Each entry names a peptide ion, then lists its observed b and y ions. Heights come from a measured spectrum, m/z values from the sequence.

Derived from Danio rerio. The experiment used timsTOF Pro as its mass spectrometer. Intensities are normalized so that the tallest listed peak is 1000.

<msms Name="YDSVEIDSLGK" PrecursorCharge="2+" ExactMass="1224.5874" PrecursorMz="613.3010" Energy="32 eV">
<peak_mz>204.134 279.098 317.218 366.130 404.250 465.198 519.277 594.241 632.361 761.404 860.472 947.504 1062.531</peak_mz>
<height>347 1000 264 455 231 314 669 430 562 859 298 355 91</height>
<label>"y(2)" "b(2)" "y(3)" "b(3)" "y(4)" "b(4)" "y(5)" "b(5)" "y(6)" "y(7)" "y(8)" "y(9)" "y(10)"</label>
</msms>

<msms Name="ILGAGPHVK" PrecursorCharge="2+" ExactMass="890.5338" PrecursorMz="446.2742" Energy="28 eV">
<peak_mz>246.181 284.197 383.240 480.293 537.314 608.352 646.367 665.373 745.436 778.457</peak_mz>
<height>101 67 278 210 316 181 104 1000 36 75</height>
<label>"y(2)" "b(3)" "y(3)" "y(4)" "y(5)" "y(6)" "b(7)" "y(7)" "b(8)" "y(8)"</label>
</msms>

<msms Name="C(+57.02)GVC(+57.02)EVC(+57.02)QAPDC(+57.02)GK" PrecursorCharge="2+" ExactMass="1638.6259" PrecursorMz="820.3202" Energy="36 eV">
<peak_mz>218.059 317.128 364.165 477.158 479.192 576.245 606.201 647.282 705.269 775.340 865.300 935.371 993.359 1034.439 1064.396 1163.482 1323.513</peak_mz>
<height>199 223 111 130 82 1000 133 90 249 170 34 133 29 24 101 82 66</height>
<label>"b(2)" "b(3)" "y(3)" "b(4)" "y(4)" "y(5)" "b(5)" "y(6)" "b(6)" "y(7)" "b(7)" "y(8)" "b(8)" "y(9)" "b(9)" "y(10)" "y(11)"</label>
</msms>